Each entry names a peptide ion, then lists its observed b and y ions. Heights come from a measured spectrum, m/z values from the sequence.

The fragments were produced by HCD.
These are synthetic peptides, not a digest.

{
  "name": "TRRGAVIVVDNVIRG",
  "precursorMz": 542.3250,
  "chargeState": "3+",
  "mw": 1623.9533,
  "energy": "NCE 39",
  "ions": [[232.140, 433, "y2"], [236.143, 234, "b4^2+"], [271.662, 402, "b5^2+"], [321.196, 838, "b6^2+"], [345.224, 555, "y3"], [377.738, 946, "b7^2+"], [427.272, 1294, "b8^2+"], [444.293, 399, "y4"], [476.806, 563, "b9^2+"], [534.320, 2637, "b10^2+"], [542.330, 10000, "y10^2+"], [558.336, 2480, "y5"], [591.341, 2305, "b11^2+"], [640.875, 518, "b12^2+"], [641.384, 779, "b6"], [673.363, 2313, "y6"], [772.431, 2007, "y7"], [871.500, 1322, "y8"], [984.584, 513, "y9"]]
}

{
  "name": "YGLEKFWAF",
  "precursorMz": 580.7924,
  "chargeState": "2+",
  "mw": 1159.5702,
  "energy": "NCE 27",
  "ions": [[166.086, 10000, "y1"], [221.092, 2957, "b2"], [237.123, 2480, "y2"], [698.366, 1595, "y5"], [738.382, 897, "b6"], [827.409, 1532, "y6"], [924.461, 2131, "b7"], [940.493, 1796, "y7"], [995.499, 3660, "b8"], [997.514, 3398, "y8"]]
}

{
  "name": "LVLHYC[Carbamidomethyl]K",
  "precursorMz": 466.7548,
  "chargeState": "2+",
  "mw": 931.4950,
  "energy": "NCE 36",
  "ions": [[147.113, 1602, "y1"], [213.160, 4380, "b2"], [304.136, 5723, "y4^2+"], [307.143, 7100, "y2"], [326.244, 59, "b3"], [360.679, 1818, "y5^2+"], [410.213, 476, "y6^2+"], [463.303, 411, "b4"], [470.207, 10000, "y3"], [607.266, 5747, "y4"], [626.366, 144, "b5"], [720.350, 3735, "y5"], [819.418, 1292, "y6"]]
}

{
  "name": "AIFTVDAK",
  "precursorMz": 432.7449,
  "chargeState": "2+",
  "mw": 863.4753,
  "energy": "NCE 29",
  "ions": [[147.113, 424, "y1"], [185.128, 2423, "b2"], [218.150, 2437, "y2"], [332.197, 122, "b3"], [333.177, 1642, "y3"], [340.684, 389, "y6^2+"], [397.226, 30, "y7^2+"], [432.245, 1720, "y4"], [433.245, 205, "b4"], [533.293, 2644, "y5"], [680.361, 10000, "y6"], [793.445, 150, "y7"]]
}

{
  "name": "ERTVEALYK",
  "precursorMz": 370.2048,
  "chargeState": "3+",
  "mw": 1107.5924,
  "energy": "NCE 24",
  "ions": [[147.113, 5728, "y1"], [310.176, 7759, "y2"], [387.199, 3855, "b3"], [423.260, 5132, "y3"], [486.267, 6582, "b4"], [494.297, 10000, "y4"], [615.310, 4255, "b5"], [623.340, 5918, "y5"], [686.347, 1164, "b6"]]
}

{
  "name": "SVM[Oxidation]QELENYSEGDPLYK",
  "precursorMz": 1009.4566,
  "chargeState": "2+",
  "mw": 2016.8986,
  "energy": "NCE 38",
  "ions": [[147.113, 974, "y1"], [187.108, 1140, "b2"], [310.176, 4919, "y2"], [334.143, 1207, "b3"], [423.260, 771, "y3"], [462.202, 423, "b4"], [520.313, 10000, "y4"], [591.244, 597, "b5"], [635.340, 417, "y5"], [692.361, 928, "y6"], [821.404, 514, "y7"], [908.436, 1099, "y8"], [1071.499, 576, "y9"], [1185.542, 636, "y10"], [1314.585, 377, "y11"], [1427.669, 120, "y12"]]
}

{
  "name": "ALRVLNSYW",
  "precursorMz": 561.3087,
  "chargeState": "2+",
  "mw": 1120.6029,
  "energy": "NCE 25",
  "ions": [[185.128, 75, "b2"], [205.097, 6436, "y1"], [341.230, 362, "b3"], [368.160, 1388, "y2"], [377.732, 543, "b7^2+"], [440.298, 214, "b4"], [455.193, 129, "y3"], [459.264, 123, "b8^2+"], [553.382, 916, "b5"], [667.425, 1029, "b6"], [754.457, 3242, "b7"], [917.520, 10000, "b8"], [937.489, 177, "y7"]]
}

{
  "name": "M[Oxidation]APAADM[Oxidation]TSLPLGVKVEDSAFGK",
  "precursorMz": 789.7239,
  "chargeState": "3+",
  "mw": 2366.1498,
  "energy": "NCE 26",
  "ions": [[147.113, 85, "y1"], [204.134, 351, "y2"], [219.080, 2985, "b2"], [316.133, 371, "b3"], [351.203, 316, "y3"], [387.170, 568, "b4"], [458.207, 528, "b5"], [490.756, 207, "y9^2+"], [509.272, 756, "y5"], [540.290, 58, "y10^2+"], [568.801, 229, "y11^2+"], [573.234, 159, "b6"], [624.299, 159, "y6"], [673.869, 1518, "y13^2+"], [720.269, 54, "b7"], [730.411, 222, "y14^2+"], [753.341, 320, "y7"], [773.927, 584, "y15^2+"], [824.451, 756, "y16^2+"], [852.410, 599, "y8"], [897.969, 1037, "y17^2+"], [955.482, 2243, "y18^2+"], [980.505, 551, "y9"], [991.001, 2488, "y19^2+"], [1021.433, 215, "b10"], [1026.520, 1175, "y20^2+"], [1075.046, 10000, "y21^2+"], [1079.573, 79, "y10"], [1110.564, 488, "y22^2+"], [1136.595, 343, "y11"], [1249.679, 160, "y12"], [1346.731, 1238, "y13"], [1647.895, 59, "y16"]]
}

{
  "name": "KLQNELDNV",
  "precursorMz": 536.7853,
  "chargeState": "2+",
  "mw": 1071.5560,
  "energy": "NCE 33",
  "ions": [[118.086, 3152, "y1"], [232.129, 3169, "y2"], [242.186, 1606, "b2"], [307.169, 1050, "b5^2+"], [347.156, 461, "y3"], [363.711, 177, "b6^2+"], [370.245, 4448, "b3"], [421.224, 84, "b7^2+"], [460.240, 128, "y4"], [478.246, 72, "b8^2+"], [484.288, 1736, "b4"], [613.330, 10000, "b5"], [726.414, 4397, "b6"], [841.441, 8291, "b7"], [955.484, 3083, "b8"]]
}

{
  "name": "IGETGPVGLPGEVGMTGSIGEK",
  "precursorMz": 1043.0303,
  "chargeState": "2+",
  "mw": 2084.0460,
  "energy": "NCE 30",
  "ions": [[147.113, 205, "y1"], [171.113, 179, "b2"], [300.155, 233, "b3"], [333.177, 692, "y3"], [401.203, 169, "b4"], [446.261, 277, "y4"], [458.225, 334, "b5"], [533.293, 219, "y5"], [555.277, 50, "b6"], [590.314, 761, "y6"], [631.308, 324, "y13^2+"], [654.346, 457, "b7"], [687.850, 39, "y14^2+"], [691.362, 892, "y7"], [711.367, 901, "b8"], [814.422, 529, "y17^2+"], [822.403, 337, "y8"], [824.451, 1029, "b9"], [842.932, 315, "y18^2+"], [879.424, 1459, "y9"], [978.492, 851, "y10"], [1107.535, 293, "y11"], [1164.557, 513, "y12"], [1206.636, 49, "b13"], [1261.609, 10000, "y13"], [1374.693, 598, "y14"], [1431.715, 1973, "y15"], [1530.783, 128, "y16"], [1627.836, 328, "y17"], [1684.857, 207, "y18"]]
}